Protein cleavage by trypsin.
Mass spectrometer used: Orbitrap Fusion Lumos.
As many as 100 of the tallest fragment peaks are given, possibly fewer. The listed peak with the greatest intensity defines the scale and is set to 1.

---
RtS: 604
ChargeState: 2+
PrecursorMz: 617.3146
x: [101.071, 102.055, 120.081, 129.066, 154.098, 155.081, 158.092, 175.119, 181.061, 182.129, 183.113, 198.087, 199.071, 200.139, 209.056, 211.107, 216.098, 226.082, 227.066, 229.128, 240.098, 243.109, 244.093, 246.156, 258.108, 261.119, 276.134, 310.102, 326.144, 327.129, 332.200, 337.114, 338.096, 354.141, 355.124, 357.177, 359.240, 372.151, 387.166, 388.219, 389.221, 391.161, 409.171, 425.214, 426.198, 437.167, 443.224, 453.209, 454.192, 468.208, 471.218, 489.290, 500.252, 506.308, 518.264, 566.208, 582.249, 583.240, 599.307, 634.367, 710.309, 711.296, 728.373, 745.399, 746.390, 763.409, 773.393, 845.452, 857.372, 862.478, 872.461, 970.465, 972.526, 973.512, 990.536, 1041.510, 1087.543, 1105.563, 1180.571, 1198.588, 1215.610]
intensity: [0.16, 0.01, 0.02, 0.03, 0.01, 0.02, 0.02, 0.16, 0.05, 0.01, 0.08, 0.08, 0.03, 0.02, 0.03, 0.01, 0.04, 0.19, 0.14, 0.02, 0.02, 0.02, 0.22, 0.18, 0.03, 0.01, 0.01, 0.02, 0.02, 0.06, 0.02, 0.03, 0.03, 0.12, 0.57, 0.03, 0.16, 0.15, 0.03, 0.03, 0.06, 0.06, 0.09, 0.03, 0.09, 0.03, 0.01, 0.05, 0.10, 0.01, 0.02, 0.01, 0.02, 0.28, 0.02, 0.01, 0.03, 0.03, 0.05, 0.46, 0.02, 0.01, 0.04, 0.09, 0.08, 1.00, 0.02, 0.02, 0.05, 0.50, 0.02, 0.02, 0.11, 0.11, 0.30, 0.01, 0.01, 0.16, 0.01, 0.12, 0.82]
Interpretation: QDQVEQFLAR - secure
Modifications: none; Molecular formula: C53H84N16O18; Monoisotopic mass: 1232.6149 Da; Backbone bonds with an ion: 9 of 9; Neutral mass: 1232.615 Da; Residues whose order the peaks leave open: none
Marked peaks: 175.119 = y1, 246.156 = y2, 359.240 = y3, 506.308 = y4, 634.367 = y5, 763.409 = y6, 862.478 = y7, 990.536 = y8, 1105.563 = y9, 244.093 = b2, 372.151 = b3, 471.218 = b4, 158.092 = y1-17, 229.128 = y2-17, 745.399 = y6-18, 746.390 = y6-17, 845.452 = y7-17, 972.526 = y8-18, 973.512 = y8-17, 1087.543 = y9-18, 226.082 = b2-18, 227.066 = b2-17, 354.141 = b3-18, 355.124 = b3-17, 453.209 = b4-18, 454.192 = b4-17, 582.249 = b5-18, 583.240 = b5-17, 710.309 = b6-18, 711.296 = b6-17, 857.372 = b7-18, 970.465 = b8-18, 101.071 = a1, 216.098 = a2, 443.224 = a4, 240.098 = int EQ-18, 258.108 = int EQ, 276.134 = int QF, 332.200 = int FLA, 357.177 = int QVE, 518.264 = int EQFL, 102.055 = imm E, 120.081 = imm F